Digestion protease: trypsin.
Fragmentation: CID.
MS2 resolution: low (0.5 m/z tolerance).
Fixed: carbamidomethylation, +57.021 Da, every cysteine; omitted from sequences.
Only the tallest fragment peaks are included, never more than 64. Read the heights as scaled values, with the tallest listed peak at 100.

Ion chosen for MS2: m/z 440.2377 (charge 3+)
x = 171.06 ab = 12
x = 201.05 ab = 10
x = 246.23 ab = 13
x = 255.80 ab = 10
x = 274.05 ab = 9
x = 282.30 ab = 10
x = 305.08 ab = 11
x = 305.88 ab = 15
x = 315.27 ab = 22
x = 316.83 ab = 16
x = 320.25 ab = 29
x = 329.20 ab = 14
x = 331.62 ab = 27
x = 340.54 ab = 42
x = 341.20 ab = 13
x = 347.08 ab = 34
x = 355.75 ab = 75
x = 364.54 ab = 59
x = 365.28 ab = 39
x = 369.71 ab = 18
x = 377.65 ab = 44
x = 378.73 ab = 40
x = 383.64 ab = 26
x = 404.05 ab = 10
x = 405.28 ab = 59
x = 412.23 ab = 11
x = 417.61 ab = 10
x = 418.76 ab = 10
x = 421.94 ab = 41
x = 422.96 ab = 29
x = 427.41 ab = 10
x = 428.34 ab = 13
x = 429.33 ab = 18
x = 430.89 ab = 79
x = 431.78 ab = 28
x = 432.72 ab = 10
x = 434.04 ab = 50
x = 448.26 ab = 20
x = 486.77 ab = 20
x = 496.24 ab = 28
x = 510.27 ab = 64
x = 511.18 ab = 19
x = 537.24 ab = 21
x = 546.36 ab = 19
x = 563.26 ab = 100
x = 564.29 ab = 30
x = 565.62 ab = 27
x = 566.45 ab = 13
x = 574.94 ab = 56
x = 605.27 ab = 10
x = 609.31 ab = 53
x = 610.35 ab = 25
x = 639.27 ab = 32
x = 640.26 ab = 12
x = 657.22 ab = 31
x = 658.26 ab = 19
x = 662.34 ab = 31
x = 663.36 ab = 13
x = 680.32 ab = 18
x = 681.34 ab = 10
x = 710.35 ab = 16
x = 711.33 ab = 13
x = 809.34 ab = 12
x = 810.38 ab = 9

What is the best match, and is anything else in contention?
1. VAPEVIAEYTAR, probability 0.99

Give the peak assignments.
{"246.23": "y(2)", "347.08": "y(3)", "510.27": "y(4)", "255.80": "y(4)²⁺", "639.27": "y(5)", "320.25": "y(5)²⁺", "710.35": "y(6)", "355.75": "y(6)²⁺", "412.23": "y(7)²⁺", "574.94": "y(10)²⁺", "171.06": "b(2)", "496.24": "b(5)", "609.31": "b(6)", "305.08": "b(6)²⁺", "680.32": "b(7)", "340.54": "b(7)²⁺", "809.34": "b(8)", "405.28": "b(8)²⁺", "486.77": "b(9)²⁺", "537.24": "b(10)²⁺", "329.20": "y(3)-H2O", "511.18": "y(4) 13C", "640.26": "y(5) 13C", "681.34": "b(7) 13C"}

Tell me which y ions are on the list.
y2, y3, y4, y5, y6, y7 and y10.

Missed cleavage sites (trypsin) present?
Missed cleavages: none.

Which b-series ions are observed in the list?
b2, b5, b6, b7, b8, b9 and b10.